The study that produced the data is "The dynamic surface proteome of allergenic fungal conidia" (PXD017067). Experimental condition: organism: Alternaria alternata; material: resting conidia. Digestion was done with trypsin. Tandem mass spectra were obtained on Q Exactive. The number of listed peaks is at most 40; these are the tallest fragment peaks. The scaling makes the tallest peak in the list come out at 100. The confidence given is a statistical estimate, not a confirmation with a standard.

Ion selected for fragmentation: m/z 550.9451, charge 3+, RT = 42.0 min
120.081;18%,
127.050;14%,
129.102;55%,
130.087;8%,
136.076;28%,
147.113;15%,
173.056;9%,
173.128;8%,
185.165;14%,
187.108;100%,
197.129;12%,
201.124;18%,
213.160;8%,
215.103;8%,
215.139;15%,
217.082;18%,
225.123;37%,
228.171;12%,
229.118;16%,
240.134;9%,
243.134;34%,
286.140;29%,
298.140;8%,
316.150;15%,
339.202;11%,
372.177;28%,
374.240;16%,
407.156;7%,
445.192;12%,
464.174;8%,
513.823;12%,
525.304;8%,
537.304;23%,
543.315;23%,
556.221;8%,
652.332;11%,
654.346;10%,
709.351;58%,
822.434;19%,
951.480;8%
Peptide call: GDLVTDVEIGDYAGVK
Certainty: high, 99%
Molecular formula: C72H115N17O27
Calculated mass: 1649.8148 Da
Precursor error: -0.8 ppm
Intensity explained: 43%
Backbone bonds with an ion: 9 of 15
Protein: alcohol dehydrogenase (AA0117_g6500, A0A177DK14)
Residues: 78-93
Order not fixed by the main ion series: G1-D2, V4-V7, A13-V15
Interpreted peaks:
120.081;18% <unassigned>,
127.050;14% <unassigned>,
129.102;55% <y1-H2O+>,
130.087;8% <y1-NH3+>,
136.076;28% <Imm-Y>,
147.113;15% <y1+>,
173.056;9% <b2+>,
173.128;8% <unassigned>,
185.165;14% <unassigned>,
187.108;100% <unassigned>,
197.129;12% <unassigned>,
201.124;18% <unassigned>,
213.160;8% <unassigned>,
215.103;8% <unassigned>,
215.139;15% <unassigned>,
217.082;18% <unassigned>,
225.123;37% <unassigned>,
228.171;12% <y2-H2O+>,
229.118;16% <unassigned>,
240.134;9% <unassigned>,
243.134;34% <unassigned>,
286.140;29% <b3+>,
298.140;8% <int. VTD-H2O>,
316.150;15% <int. VTD>,
339.202;11% <unassigned>,
372.177;28% <unassigned>,
374.240;16% <y4+>,
407.156;7% <int. GDYA>,
445.192;12% <int. TDVE>,
464.174;8% <unassigned>,
513.823;12% <unassigned>,
525.304;8% <unassigned>,
537.304;23% <y5+>,
543.315;23% <unassigned>,
556.221;8% <unassigned>,
652.332;11% <y6+>,
654.346;10% <unassigned>,
709.351;58% <y7+>,
822.434;19% <y8+>,
951.480;8% <y9+>